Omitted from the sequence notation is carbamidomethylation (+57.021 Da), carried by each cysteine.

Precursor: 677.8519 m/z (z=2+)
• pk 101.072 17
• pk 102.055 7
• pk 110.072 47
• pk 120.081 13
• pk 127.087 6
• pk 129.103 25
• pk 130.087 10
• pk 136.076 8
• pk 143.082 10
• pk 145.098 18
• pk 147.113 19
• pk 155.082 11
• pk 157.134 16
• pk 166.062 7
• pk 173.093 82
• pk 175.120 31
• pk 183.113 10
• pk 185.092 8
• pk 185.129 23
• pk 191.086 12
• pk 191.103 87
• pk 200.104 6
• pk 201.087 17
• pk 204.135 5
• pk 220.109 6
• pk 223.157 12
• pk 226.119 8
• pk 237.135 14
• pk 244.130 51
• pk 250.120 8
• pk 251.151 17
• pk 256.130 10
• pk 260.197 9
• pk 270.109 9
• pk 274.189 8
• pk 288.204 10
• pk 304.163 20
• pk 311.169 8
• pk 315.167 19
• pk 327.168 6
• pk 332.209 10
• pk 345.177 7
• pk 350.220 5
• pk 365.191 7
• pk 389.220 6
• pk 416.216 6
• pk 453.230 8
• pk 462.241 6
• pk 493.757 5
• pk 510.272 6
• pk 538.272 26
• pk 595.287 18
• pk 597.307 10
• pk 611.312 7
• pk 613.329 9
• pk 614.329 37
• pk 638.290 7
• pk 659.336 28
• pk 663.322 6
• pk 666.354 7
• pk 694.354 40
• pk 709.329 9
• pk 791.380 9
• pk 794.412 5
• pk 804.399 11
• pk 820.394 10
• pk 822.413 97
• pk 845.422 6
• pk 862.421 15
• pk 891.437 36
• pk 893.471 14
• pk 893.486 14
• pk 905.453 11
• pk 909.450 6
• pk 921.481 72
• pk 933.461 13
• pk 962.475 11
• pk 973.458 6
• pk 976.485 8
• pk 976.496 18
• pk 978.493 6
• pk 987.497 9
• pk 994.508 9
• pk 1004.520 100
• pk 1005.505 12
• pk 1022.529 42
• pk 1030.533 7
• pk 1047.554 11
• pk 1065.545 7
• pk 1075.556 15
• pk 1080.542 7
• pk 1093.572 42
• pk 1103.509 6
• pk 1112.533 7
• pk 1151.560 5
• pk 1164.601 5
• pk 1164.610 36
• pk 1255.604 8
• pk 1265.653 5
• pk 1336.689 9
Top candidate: LASEHGVQVTAATA, confident
Elemental formula: C57H95N17O21
Calculated mass: 1353.6888 Da
Matched intensity: 51%
Backbone bonds with an ion: 9 of 13
From protein: Uncharacterized protein (SRIMR7_09925, A0ABY3YWM9)
Position in protein: 44-57
Observed mass: 1353.689 Da
Stretches of unproven order: L1-A2, S3-G6
Annotated peaks:
y2 191.103
b2 185.129
b6 595.287
b7 694.354
b8 822.413
b9 921.481
b10 1022.529
b11 1093.572
b12 1164.601
b13 1265.653
y2-H2O 173.093
y3-H2O 244.130
y4-H2O 315.167
y5-H2O 416.216
b8-H2O 804.399
b10-H2O 1004.520
b10-NH3 1005.505
b11-H2O 1075.556
a2 157.134
a7 666.354
a8 794.412
a9 893.486
int. AA 143.082
int. TAAT 345.177
immonium Q 101.072
immonium E 102.055
immonium H 110.072

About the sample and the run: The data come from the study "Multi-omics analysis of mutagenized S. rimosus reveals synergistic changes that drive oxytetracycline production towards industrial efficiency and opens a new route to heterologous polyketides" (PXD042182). In terms of species, the sample is from Streptomyces rimosus subsp. rimosus. The sample: material: cells. The protein sample was treated with trypsin for digestion. Mass spectrometer: Q Exactive HF. The peak lists were processed by MaxQuant, which moves fragments of known charge to their 1+ m/z.